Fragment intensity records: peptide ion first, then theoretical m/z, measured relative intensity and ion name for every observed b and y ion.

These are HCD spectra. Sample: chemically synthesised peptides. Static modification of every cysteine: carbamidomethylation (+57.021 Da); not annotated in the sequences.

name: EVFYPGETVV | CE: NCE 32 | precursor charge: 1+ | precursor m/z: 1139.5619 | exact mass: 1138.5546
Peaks
217.155 20 y2
229.118 380 b2
318.202 10 y3
376.187 400 b3
539.250 50 b4
601.319 999 y6
764.383 160 y7
822.367 20 b7
923.415 10 b8

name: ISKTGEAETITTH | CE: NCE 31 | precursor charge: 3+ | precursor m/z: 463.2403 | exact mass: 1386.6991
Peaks
156.077 999 y1
201.123 160 b2
236.132 60 y4^2
257.124 430 y2
286.656 100 y5^2
344.187 60 b7^2
358.172 959 y3
471.256 400 y4
572.304 519 y5
594.299 210 y11^2
637.815 639 y12^2
687.367 160 b7
701.346 170 y6
772.384 100 y7
816.410 100 b8
917.457 90 b9
958.448 100 y9
1059.495 230 y10

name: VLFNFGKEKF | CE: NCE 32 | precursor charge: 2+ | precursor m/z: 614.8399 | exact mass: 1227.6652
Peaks
166.086 120 y1
213.160 779 b2
294.181 150 y2
360.228 70 b3
378.208 30 y6^2
423.224 70 y3
435.229 130 y7^2
474.271 50 b4
508.764 420 y8^2
532.300 20 b9^2
551.319 100 y4
565.306 230 y9^2
608.340 420 y5
621.340 20 b5
755.409 450 y6
869.452 689 y7
935.499 60 b8
1016.520 999 y8
1063.594 10 b9
1129.604 110 y9